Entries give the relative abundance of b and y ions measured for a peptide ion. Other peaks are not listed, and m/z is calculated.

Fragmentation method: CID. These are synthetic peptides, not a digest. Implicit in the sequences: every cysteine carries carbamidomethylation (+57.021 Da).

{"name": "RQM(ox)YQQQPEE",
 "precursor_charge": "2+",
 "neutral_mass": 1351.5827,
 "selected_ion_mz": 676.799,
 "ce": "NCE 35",
 "moz": [277.103,285.167,374.156,490.224,502.214,538.751,595.266,603.272,630.273,723.324,851.383,921.395,979.441],
 "height": [2.0,1.0,60.0,3.0,9.0,4.0,8.0,23.0,6.0,10.0,12.0,3.0,100.0],
 "ion": ["y2","b2","y3","b7 2+","y4","b8 2+","b4","b9 2+","y5","b5","b6","y7","b7"]}

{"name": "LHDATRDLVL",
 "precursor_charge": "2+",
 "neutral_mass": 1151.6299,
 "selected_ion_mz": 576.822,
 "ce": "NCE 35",
 "moz": [231.170,251.150,366.177,405.199,437.214,461.741,511.275,520.280,615.382,716.430,787.467,809.390,902.494,922.474,1021.543],
 "height": [2.0,16.0,4.0,6.0,1.0,32.0,100.0,22.0,1.0,3.0,6.0,2.0,28.0,7.0,2.0],
 "ion": ["y2","b2","b3","b7 2+","b4","b8 2+","b9 2+","y9 2+","y5","y6","y7","b7","y8","b8","b9"]}

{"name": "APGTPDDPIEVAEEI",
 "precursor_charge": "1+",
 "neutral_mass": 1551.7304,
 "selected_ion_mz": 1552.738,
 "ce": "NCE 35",
 "moz": [539.246,654.273,751.326,864.410,899.472,993.452,1014.499,1092.521,1163.558,1226.579,1292.600,1327.626,1384.648,1421.643,1481.701],
 "height": [9.0,25.0,2.0,15.0,100.0,23.0,10.0,56.0,23.0,90.0,32.0,18.0,64.0,55.0,28.0],
 "ion": ["b6","b7","b8","b9","y8","b10","y9","b11","b12","y11","b13","y12","y13","b14","y14"]}

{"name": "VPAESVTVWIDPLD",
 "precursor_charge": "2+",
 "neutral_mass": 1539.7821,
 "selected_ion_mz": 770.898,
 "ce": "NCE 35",
 "moz": [344.182,459.209,572.293,583.309,684.356,758.372,783.425,857.440,958.488,969.504,1082.588,1197.615],
 "height": [17.4,39.1,8.7,8.7,13.0,100.0,39.1,4.3,8.7,13.0,73.9,30.4],
 "ion": ["y3","y4","y5","b6","b7","y6","b8","y7","y8","b9","b10","b11"]}